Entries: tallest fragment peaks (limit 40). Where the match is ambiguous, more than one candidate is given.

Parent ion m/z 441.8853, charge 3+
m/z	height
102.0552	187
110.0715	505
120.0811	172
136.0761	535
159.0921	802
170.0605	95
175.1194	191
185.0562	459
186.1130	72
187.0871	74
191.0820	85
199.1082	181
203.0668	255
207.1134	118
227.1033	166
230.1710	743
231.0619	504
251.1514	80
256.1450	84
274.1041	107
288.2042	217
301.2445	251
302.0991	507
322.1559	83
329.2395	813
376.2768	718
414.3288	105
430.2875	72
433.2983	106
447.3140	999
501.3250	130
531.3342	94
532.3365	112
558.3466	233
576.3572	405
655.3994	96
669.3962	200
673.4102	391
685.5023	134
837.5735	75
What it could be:
#1 DDAYWPEAK[TMT6plex]: near certain, 99%
PTMs: a TMT 6/10/11-plex tag on K9; Precursor mass error: -0.4 ppm; Backbone bonds with an ion: 6 of 8; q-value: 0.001; From protein: Scaffold attachment factor B1 (SAFB, Q15424); Precursor neutral mass: 1322.634 Da; Stretches of unproven order: Y4-W5
Fragment ions:
* 447.3140 = y_2
* 159.0921 = immonium W
* 230.1710 = whole tag
* 376.2768 = y_1
* 136.0761 = immonium Y
* 302.0991 = b_3
* 231.0619 = b_2
* 576.3572 = y_3
* 673.4102 = y_4
* 203.0668 = a_2
* 558.3466 = y_3-H2O
* 102.0552 = immonium E
* 199.1082 = internal PE-CO
* 227.1033 = internal PE
* 274.1041 = a_3
* 655.3994 = y_4-H2O
* 430.2875 = y_2-NH3

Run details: Species sampled: Homo sapiens. Protease used: trypsin. Spectra from Q Exactive HF-X. Fragment peaks have been charge-reduced to 1+ wherever their charge could be determined.